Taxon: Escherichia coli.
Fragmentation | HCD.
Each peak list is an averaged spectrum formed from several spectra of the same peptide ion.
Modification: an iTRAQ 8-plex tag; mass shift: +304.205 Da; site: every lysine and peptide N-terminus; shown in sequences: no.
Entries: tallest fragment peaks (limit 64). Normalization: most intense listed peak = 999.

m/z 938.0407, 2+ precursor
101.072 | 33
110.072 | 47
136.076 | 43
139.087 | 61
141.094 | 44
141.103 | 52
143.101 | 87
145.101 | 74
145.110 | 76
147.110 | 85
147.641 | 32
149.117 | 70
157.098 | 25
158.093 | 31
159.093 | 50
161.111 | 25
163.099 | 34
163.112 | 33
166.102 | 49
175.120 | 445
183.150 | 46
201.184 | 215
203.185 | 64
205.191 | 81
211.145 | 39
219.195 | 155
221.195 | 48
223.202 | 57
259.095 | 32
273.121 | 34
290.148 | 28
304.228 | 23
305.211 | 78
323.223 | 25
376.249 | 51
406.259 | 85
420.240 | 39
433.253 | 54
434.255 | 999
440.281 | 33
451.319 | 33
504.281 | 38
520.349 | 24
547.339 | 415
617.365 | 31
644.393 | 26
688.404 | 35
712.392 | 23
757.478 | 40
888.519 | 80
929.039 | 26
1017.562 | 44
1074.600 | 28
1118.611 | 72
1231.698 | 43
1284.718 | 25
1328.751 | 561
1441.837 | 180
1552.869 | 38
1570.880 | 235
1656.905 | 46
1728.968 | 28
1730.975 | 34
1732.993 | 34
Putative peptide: ELPLTESLALTIDR
ID confidence: 99%
Other candidates: -
Modifications: only the fixed ones
Elemental formula: C76[13C]7H143N20[15N]O27
Cleavages seen: 12 of 13
Fragment matches:
175.120 y1
290.148 y2
504.281 y4
617.365 y5
688.404 y6
888.519 y8
1017.562 y9
1118.611 y10
1231.698 y11
1328.751 y12
1441.837 y13
434.255 b1
547.339 b2
644.393 b3
757.478 b4
1074.600 b7
158.093 y1-NH3
273.121 y2-NH3
406.259 a1
929.039 p-H2O 2+
183.150 internal LP-CO
211.145 internal LP
305.211 intact tag